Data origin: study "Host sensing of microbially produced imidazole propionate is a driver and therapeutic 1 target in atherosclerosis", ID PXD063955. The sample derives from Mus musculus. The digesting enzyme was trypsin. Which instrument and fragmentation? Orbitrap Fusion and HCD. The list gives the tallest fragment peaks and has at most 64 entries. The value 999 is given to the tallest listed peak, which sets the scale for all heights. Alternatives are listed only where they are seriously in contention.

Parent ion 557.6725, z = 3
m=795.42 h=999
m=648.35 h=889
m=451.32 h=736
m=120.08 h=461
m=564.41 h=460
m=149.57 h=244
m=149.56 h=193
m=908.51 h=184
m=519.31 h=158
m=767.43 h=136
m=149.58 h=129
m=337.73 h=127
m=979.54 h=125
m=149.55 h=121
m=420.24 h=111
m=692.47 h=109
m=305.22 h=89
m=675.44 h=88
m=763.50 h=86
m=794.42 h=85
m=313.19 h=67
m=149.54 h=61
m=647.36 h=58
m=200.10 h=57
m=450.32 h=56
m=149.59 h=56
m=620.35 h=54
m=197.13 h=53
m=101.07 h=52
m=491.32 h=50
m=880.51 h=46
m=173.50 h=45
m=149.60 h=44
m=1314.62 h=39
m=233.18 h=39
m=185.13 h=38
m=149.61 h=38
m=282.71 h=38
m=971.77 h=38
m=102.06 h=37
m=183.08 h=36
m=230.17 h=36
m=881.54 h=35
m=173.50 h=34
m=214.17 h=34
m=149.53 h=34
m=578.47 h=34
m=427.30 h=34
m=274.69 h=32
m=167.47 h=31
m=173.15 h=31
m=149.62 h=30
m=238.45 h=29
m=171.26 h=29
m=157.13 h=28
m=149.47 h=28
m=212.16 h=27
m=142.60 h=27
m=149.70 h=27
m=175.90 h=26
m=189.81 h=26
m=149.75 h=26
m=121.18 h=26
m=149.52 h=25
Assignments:
ion	m/z
y1	451.32
y2	564.41
y2++	282.71
y3	692.47
y4	763.50
b1	420.24
b2	519.31
b3	648.35
b4	795.42
b5	908.51
b6	979.54
y3-NH3	675.44
a2	491.32
a3	620.35
a4	767.43
a5	880.51
LA-CO internal	157.13
LA internal	185.13
AQ internal	200.10
LAQ internal	313.19
imm. Q	101.07
imm. E	102.06
imm. F	120.08
whole tag	305.22
Candidate: [+304.2071]-DVEFLAQLK[+304.2071]
Confidence in the match: 99%
Close rivals: -
Precursor mass error: +3.4 ppm | Backbone bonds with an ion: 8 of 8 | Measured neutral mass: 1669.996 Da